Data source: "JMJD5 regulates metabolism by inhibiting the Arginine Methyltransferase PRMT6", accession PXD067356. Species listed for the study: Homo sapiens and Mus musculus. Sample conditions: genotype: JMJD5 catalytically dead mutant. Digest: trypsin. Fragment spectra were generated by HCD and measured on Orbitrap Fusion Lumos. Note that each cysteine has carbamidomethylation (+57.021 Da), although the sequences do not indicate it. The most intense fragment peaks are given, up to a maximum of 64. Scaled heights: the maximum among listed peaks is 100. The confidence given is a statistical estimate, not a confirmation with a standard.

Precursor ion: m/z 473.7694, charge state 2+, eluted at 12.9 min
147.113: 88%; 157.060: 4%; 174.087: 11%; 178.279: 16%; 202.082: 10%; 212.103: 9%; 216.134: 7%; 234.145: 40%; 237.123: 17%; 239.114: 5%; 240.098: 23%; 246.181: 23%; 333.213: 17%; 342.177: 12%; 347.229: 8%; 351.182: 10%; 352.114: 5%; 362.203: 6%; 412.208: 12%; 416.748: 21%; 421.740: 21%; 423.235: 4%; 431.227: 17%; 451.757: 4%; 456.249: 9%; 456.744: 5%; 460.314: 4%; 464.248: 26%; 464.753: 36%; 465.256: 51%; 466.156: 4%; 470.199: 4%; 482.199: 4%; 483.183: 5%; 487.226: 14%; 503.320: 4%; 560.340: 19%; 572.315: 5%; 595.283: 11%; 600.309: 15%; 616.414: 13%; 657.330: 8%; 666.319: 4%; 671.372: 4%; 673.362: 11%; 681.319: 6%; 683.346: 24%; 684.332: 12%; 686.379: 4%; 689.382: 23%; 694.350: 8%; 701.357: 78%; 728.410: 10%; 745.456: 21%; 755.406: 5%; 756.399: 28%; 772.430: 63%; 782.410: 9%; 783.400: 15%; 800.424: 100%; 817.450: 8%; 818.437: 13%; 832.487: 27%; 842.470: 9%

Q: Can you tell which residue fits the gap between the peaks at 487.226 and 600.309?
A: With a residue mass of 113.084, leucine or isoleucine (L/I) matches the gap of 113.083.

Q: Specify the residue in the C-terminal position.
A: It is lysine (K).

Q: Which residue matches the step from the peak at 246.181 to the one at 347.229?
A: The separation is 101.048, consistent with threonine (T) at residue mass 101.048.

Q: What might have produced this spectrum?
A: NSERITVK (confidence 99%)

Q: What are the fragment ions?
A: 800.42 = b7, 147.11 = y1, 701.36 = b6, 772.43 = a7, 465.26 = p-NH3²⁺, 832.49 = y7, 683.35 = b6-H2O, 246.18 = y2, 745.46 = y6, 416.75 = y7²⁺, 600.31 = b5, 783.40 = b7-NH3, 487.23 = b4, 616.41 = y5, 342.18 = b6-H2O²⁺, 684.33 = b6-NH3, 174.09 = a2, 673.36 = a6, 202.08 = b2, 351.18 = b6²⁺, 782.41 = b7-H2O, 347.23 = y3, 572.32 = a5, 470.20 = b4-NH3, 460.31 = y4